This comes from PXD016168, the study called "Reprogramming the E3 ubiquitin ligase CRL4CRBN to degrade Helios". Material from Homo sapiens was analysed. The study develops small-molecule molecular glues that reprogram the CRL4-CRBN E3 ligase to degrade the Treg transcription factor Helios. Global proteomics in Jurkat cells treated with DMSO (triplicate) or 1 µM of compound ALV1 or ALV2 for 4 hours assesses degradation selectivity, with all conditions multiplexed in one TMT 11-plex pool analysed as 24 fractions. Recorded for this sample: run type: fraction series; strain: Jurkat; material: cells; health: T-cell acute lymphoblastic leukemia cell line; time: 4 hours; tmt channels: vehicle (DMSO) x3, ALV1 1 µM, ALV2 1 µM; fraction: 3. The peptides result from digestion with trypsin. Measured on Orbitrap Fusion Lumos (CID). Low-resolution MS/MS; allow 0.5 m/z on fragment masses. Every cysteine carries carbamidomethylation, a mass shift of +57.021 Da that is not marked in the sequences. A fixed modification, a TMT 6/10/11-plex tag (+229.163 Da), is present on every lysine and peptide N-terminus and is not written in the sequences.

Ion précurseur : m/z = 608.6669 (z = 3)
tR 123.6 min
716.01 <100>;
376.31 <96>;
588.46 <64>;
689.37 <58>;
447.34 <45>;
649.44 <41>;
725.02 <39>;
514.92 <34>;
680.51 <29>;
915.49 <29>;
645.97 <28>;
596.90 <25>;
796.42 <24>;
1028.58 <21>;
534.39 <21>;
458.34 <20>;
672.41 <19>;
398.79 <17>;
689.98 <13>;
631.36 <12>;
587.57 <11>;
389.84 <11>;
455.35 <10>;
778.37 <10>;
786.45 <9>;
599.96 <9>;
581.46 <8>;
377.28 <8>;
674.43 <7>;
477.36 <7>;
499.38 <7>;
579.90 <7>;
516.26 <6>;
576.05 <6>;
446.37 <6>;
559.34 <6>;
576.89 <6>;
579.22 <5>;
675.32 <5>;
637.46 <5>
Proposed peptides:
#1 SELLNELM(ox)DSAK (confidence 0.99)
Modifications: oxidation on M8
Error: +2.0 ppm
Backbone bonds with an ion: 10 of 11
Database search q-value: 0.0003
Protein match: Small ribosomal subunit protein mS39 (PTCD3, Q96EY7)
Location: 608-619
Protein's organism: Homo sapiens
Measured neutral mass: 1822.979 Da
Matched peaks: y1 = 376.31 | y1 isotope = 377.28 | y5^2 = 398.79 | y2 = 447.34 | y6^2 = 455.35 | b6^2 = 458.34 | b7^2 = 514.92 | y3-H2O = 516.26 | y3 = 534.39 | b3 = 559.34 | b8^2 = 588.46 | y4-H2O = 631.36 | b9^2 = 645.97 | y4 = 649.44 | b4 = 672.41 | b10-H2O^2 = 680.51 | b10^2 = 689.37 | y10^2 = 689.98 | b11-H2O^2 = 716.01 | b11^2 = 725.02 | y5-H2O = 778.37 | b5 = 786.45 | y5 = 796.42 | b6 = 915.49 | b7 = 1028.58